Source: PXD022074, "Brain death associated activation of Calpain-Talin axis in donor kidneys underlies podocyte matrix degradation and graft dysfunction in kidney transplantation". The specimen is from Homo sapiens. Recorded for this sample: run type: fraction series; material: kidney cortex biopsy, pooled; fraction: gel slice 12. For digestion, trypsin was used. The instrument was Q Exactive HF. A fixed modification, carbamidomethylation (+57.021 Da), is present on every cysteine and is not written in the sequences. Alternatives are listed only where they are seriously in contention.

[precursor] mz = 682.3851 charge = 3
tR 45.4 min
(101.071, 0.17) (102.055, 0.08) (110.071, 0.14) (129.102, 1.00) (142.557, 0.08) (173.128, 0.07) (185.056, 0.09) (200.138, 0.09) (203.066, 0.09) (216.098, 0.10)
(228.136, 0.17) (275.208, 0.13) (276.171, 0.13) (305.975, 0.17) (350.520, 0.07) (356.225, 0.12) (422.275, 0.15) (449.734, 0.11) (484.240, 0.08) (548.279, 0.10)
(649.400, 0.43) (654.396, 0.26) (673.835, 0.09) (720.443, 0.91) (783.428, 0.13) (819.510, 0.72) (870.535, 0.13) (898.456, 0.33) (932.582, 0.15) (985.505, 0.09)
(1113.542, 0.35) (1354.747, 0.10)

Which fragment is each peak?
275.208 = y2; 422.275 = y3; 649.400 = y6; 720.443 = y7; 819.510 = y8; 932.582 = y9; 356.225 = b3; 654.396 = b7; 783.428 = b8; 898.456 = b9; 449.734 = b9^2; 985.505 = b10; 1113.542 = b11; 129.102 = y1-H2O; 484.240 = b10-H2O^2; 548.279 = b11-H2O^2; 185.056 = internal-DS-H2O; 200.138 = internal-VQ-CO; 203.066 = internal-DS; 216.098 = internal-SQ; 228.136 = internal-VQ; 276.171 = internal-FK; 101.071 = immonium Q; 102.055 = immonium E

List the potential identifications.
KVQGGALEDSQLVAGVAFKK, firm, 99%

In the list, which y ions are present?
y2, y3, y6, y7, y8 and y9.

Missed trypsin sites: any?
2, namely after K1 and K19.

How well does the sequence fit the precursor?
The error is +0.9 ppm, given a calculated m/z of 682.3845.

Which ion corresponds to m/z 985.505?
The ion observed at m/z 985.505 is b10. It represents the first 10 residues (KVQGGALEDS), charge 1+.